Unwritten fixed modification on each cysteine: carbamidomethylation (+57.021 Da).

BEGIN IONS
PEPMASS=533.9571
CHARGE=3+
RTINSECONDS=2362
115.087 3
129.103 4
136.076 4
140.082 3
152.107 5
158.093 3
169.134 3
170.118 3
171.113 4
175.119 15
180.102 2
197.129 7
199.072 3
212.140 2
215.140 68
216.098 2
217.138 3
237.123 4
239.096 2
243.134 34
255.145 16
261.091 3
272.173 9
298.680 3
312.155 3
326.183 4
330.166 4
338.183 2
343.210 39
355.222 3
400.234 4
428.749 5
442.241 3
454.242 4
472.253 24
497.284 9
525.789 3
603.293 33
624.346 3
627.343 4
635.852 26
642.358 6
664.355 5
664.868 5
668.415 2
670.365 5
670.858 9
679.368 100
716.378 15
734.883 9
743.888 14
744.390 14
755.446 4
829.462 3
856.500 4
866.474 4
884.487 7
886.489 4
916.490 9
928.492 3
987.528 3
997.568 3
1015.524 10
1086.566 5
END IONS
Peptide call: LESPTRSLIMEAPR
Confidence: very high
Molecular formula: C68H118N20O22S
Taxon: Homo sapiens
Measured neutral mass: 1598.849 Da
Order not shown by the fragments: P4-R6
Assignments: y1-17 158.093; y1 175.119; a2 215.140; b2 243.134; y2-17 255.145; ME internal 261.091; y2 272.173; b3-18 312.155; y3-17 326.183; b3 330.166; y3 343.210; SPTR internal 442.241; y4-18 454.242; y4 472.253; y5 603.293; y11-17^2 627.343; y11^2 635.852; PTRSLI internal 668.415; y12-18^2 670.365; y12-17^2 670.858; y12^2 679.368; y6 716.378; y13-18^2 734.883; y13^2 743.888; y13^2 M+1 744.390; y7 829.462; b8-18 866.474; b8 884.487; y8 916.490; b9 997.568

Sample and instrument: This one is from Homo sapiens. Peptides were produced with trypsin as the protease. For these spectra the fragmentation method was HCD.